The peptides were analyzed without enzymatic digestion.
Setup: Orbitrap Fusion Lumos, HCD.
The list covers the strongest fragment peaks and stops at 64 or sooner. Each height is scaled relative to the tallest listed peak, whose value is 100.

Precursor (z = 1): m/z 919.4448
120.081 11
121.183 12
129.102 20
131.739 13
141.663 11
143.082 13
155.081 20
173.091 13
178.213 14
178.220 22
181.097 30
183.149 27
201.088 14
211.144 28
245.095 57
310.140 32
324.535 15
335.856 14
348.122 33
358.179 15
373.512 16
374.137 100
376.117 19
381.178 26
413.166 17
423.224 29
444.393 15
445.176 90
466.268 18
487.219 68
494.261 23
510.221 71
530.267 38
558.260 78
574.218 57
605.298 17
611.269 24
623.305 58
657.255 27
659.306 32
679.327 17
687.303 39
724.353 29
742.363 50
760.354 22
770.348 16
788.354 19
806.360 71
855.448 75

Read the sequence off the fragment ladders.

The uncharged mass of the precursor at m/z 919.4448 (1+) is 918.438 Da.

The b-ion series, read from the N-terminus, with a start of 1.007 (one proton):
b2 211.144: +210.137 = maybe L/I + P; order not shown
b3 358.179: +147.035 = M(+15.99)
b4 487.219: +129.040 = E
b5 558.260: +71.041 = A
b6 687.303: +129.043 = E
b7 788.354: +101.051 = T
From: last b ion; to: whole peptide (MH+ - H2O); difference: 113.08 = L/I

These singly charged ions give only part of the sequence: {210.137}M[+15.9949]EAETL. Any L could be I.

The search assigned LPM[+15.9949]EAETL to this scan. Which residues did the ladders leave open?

The gap of 210.137 is LP, calculated 210.137.
Its calculated mass is 918.437 Da, and the precursor gives 918.438.

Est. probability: 99%
Annotated peaks:
a2: 183.149
b2: 211.144
int. M[+15.9949]EA: 348.122
b3: 358.179
int. PM[+15.9949]E: 374.137
b4-CH4SO: 423.224
int. PM[+15.9949]EA: 445.176
b4: 487.219
b5-CH4SO: 494.261
a5: 530.267
b5: 558.260
int. PM[+15.9949]EAE: 574.218
b6-CH4SO: 623.305
a6: 659.306
b6: 687.303
b7-CH4SO: 724.353
y7-CH4SO: 742.363
a7: 760.354
b7: 788.354
y7: 806.360
parent-CH4SO: 855.448